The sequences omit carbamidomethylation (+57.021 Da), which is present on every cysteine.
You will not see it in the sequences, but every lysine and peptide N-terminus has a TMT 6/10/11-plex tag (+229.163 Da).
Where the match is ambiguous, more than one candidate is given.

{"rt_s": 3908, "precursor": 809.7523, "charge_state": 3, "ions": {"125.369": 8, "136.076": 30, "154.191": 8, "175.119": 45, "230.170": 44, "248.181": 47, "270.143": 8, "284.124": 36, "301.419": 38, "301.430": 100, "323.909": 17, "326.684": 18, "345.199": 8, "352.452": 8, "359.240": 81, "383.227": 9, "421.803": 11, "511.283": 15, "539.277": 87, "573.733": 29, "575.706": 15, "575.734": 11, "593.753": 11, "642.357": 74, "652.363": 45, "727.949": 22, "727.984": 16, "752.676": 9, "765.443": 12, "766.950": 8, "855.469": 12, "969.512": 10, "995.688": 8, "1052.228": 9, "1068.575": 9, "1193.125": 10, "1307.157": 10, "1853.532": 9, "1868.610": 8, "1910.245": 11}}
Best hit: DGHLLVDGCYVNNVPADIAR (prob. 0.99)
Chemical formula: C102[13C]4H168N29[15N]O33S
Bond coverage: 10 of 19
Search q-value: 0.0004
From protein: Patatin-like phospholipase domain containing 6 (Pnpla6, A0A140LHE0)
Protein's organism: Mus musculus
Marked peaks: 175.119 = y1; 359.240 = y3; 642.357 = y6; 855.469 = y8; 969.512 = y9; 1068.575 = y10; 345.199 = b1; 539.277 = b3; 270.143 = b3++; 652.363 = b4; 326.684 = b4++; 765.443 = b5; 383.227 = b5++; 511.283 = a3; 284.124 = int. PAD; 136.076 = imm(Y); 230.170 = whole tag

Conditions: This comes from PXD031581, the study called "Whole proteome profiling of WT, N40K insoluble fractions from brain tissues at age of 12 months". Sample source (organism): Mus musculus. Proteolytic enzyme: trypsin. The peptide ions were fragmented by HCD; the mass spectrometer was Q Exactive HF.